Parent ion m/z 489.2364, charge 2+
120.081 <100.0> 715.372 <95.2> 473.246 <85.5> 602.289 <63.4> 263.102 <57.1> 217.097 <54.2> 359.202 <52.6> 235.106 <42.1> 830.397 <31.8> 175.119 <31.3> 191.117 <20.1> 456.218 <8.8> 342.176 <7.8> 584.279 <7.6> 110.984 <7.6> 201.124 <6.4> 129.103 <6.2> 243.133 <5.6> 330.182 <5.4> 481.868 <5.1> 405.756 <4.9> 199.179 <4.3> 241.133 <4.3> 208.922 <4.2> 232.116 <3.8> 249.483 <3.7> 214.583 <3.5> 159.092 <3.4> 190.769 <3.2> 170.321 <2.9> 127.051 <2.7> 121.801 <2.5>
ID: FDLQ(+0.98)NPSR
Certainty: confident, 99%
PTMs: deamidation on Q4 | Calculated mass: 976.4614 Da | Precursor mass error: -3.2 ppm | Backbone bonds with an ion: 6 of 7 | From protein: SWI/SNF complex subunit SMARCC1 (SMARCC1, Q92922) | Position in protein: 137-144 | Protein's organism: Homo sapiens
Matched peaks:
imm(F) 120.08
y1 175.12
a2 235.11
internal-LQ(+0.98) 243.13
b2 263.10
y3-NH3 342.18
y3 359.20
y4-NH3 456.22
y4 473.25
y5-H2O 584.28
y5 602.29
y6 715.37
y7 830.40

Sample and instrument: The material is from Homo sapiens. Enzymatic digestion was performed using trypsin. Fragmentation was done with HCD.